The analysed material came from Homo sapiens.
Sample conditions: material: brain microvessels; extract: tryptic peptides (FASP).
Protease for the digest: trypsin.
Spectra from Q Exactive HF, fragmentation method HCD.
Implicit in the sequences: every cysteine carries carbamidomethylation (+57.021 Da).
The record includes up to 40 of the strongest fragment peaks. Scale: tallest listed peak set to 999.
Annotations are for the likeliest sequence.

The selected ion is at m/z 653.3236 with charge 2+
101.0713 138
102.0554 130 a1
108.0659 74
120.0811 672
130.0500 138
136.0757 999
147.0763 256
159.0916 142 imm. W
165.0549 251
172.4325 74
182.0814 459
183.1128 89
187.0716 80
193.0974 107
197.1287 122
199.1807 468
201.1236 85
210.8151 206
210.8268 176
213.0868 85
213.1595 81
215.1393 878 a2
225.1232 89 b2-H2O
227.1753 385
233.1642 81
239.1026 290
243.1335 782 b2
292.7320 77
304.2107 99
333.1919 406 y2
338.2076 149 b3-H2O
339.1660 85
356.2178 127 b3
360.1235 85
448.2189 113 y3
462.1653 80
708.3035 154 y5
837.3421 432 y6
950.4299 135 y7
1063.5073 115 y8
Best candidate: ELLIEMEDWK
Estimated confidence: 99%
Monoisotopic mass: 1304.6322 Da; Error: +0.3 ppm; Backbone bonds with an ion: 6 of 9; Protein match: Fibrinogen beta chain (FGB, P02675); Species: Homo sapiens; Peptide ends: one end was not made by the enzyme; Order not fixed by the main ion series: E1-L2, M6-E7, W9-K10